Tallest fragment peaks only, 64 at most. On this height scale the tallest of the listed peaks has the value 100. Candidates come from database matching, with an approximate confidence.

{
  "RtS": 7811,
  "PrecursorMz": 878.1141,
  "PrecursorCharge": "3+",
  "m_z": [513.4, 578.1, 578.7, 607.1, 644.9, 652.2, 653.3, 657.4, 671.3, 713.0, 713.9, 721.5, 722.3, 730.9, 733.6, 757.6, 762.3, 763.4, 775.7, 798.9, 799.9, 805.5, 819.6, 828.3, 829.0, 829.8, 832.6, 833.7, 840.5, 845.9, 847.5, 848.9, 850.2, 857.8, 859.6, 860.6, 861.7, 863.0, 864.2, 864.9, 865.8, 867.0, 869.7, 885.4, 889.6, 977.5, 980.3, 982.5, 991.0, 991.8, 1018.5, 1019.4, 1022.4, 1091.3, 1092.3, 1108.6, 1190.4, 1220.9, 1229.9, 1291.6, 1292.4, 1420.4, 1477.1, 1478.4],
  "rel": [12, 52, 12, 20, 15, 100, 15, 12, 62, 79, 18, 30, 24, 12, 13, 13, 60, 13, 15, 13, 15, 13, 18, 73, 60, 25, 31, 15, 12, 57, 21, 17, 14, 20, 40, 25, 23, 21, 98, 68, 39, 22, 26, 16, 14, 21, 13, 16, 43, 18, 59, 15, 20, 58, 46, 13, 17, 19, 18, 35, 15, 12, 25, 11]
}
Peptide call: [+229.1629]-GIIGYVGEHGETVNIPDAYQDR
Confidence in the match: 99%
Modifications: a TMT 6/10/11-plex tag on the N-terminus | Molecular formula: C113[13C]4H179N30[15N]O38 | Calculated mass: 2631.3132 Da | Mass error: +2.8 ppm | Order not fixed by the main ion series: G1-I3, G4-Y5, H9-G10, P16-D17, A18-D21
Ion assignments:
b3 513.4
b10^2+ 607.1
y5 652.2
y5 iso1 653.3
b11^2+ 671.3
b12-18^2+ 713.0
b5 733.6
b13-18^2+ 762.3
b14-18^2+ 819.6
b14^2+ 828.3
b6 832.6
b6 iso1 833.7
y7 864.2
b15^2+ 885.4
b7 889.6
y8 977.5
b17^2+ 991.0
b8 1018.5
b8 iso1 1019.4
y9 1091.3
y9 iso1 1092.3
y10 1190.4
b21^2+ 1229.9
y11 1291.6
y11 iso1 1292.4

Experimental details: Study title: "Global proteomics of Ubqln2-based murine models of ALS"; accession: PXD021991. The study covers Homo sapiens and Mus musculus. Cleavage enzyme: trypsin. How were the ions fragmented? By CID. Fragment tolerance: 0.5 m/z.